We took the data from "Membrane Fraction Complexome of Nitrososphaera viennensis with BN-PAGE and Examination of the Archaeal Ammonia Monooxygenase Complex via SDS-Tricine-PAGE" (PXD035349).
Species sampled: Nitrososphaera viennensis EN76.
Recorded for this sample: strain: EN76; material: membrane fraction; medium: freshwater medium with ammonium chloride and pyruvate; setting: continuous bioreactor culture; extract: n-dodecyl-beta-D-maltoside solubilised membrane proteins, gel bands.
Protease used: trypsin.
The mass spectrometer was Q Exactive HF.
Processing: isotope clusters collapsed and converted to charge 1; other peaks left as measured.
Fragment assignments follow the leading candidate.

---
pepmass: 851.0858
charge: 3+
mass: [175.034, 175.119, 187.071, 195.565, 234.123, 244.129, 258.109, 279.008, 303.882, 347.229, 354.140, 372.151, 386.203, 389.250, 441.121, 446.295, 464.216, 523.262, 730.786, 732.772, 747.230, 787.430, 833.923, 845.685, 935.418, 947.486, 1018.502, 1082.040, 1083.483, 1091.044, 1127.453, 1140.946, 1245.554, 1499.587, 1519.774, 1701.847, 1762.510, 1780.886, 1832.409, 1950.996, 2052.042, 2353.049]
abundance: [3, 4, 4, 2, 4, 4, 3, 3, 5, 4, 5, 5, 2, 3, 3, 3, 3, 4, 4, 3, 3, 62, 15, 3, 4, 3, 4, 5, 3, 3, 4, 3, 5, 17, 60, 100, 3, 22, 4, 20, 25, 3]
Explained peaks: 347.229 y3+; 446.295 y4+; 1519.774 y13+; 833.923 y14++; 1780.886 y15+; 947.486 y16++; 1950.996 y17+; 2052.042 y18+; 372.151 b5+; 1082.040 y19-NH3++; 354.140 b5-H2O+; 258.109 internal AGE; 386.203 internal TGLN
Putative peptide: GGAGEQTGLNFPADENYRVEVTVK [90%]
PTMs: none
Error: +0.2 ppm
Share of listed intensity explained: 39%
Measured neutral mass: 2550.236 Da